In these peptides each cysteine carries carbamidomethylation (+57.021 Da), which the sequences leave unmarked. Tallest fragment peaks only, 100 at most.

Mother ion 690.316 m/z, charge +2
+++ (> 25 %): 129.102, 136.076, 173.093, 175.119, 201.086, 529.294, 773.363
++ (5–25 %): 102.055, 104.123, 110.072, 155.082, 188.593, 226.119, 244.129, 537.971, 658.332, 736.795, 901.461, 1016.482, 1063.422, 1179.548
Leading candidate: AEYDKDEK(bio)R, high, 90%
Modifications: biotinylation on K8
Chemical formula: C58H90N16O21S
Calculated mass: 1378.6187 Da
Explained intensity: 76%
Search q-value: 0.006
From protein: Uncharacterized protein (SMACR_05559, A0A8S8ZTV1)
Residues: 180-188
Order taken from the database: A1-E2
Matched peaks: y1 = 175.119, y2 = 529.294, y3 = 658.332, y4 = 773.363, y5 = 901.461, y6 = 1016.482, y7 = 1179.548, b2 = 201.086, a2 = 173.093, internal-DK = 244.129, immonium E = 102.055, immonium Y = 136.076

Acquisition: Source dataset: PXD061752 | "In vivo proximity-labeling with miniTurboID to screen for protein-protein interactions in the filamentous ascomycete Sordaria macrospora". In terms of species, the sample is from Sordaria macrospora. Proximity labeling (BioID) with a smaller miniTurboID biotin ligase was tested in the filamentous fungus Sordaria macrospora, using the STRIPAK interactor SCI1 as bait. Strains expressing SCI1-TurboID, SCI1-miniTurboID (complementing a sci1 deletion) or free TurboID (control) were grown in three biological replicates, and biotinylated proteins were enriched and identified by label-free LC-MS. The digestion used trypsin. Spectra from Q Exactive HF. Multiply charged fragments may be listed at their singly charged m/z, since the data were charge-deconvoluted.